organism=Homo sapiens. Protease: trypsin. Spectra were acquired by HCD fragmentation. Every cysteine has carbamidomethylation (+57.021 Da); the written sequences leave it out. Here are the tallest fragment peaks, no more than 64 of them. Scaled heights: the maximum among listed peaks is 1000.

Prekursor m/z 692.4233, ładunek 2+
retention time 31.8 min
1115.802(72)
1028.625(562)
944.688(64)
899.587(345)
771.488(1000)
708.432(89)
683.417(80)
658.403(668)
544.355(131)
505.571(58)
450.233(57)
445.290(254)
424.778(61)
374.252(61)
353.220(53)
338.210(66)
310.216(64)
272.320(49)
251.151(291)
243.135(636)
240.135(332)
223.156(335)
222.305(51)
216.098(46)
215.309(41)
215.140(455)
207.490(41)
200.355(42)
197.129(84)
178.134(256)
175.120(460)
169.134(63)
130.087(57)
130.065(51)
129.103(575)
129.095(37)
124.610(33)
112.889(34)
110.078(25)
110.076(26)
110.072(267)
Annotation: 175.120 y1; 215.140 a2; 243.135 b2; 338.210 b3-H2O; 374.252 y3; 445.290 y4; 544.355 y5; 658.403 y6; 683.417 precursor-H2O++; 708.432 b6-H2O; 771.488 y7; 899.587 y8; 1028.625 y9
Best candidate: ELIEKINVAAKR
ID confidence: 0.99
Alternatives: none close
Chemical formula: C61H110N18O18 | Theoretical neutral mass: 1382.8245 Da | Mass error: +5.4 ppm | Backbone bonds with an ion: 9 of 11 | Observed mass: 1382.832 Da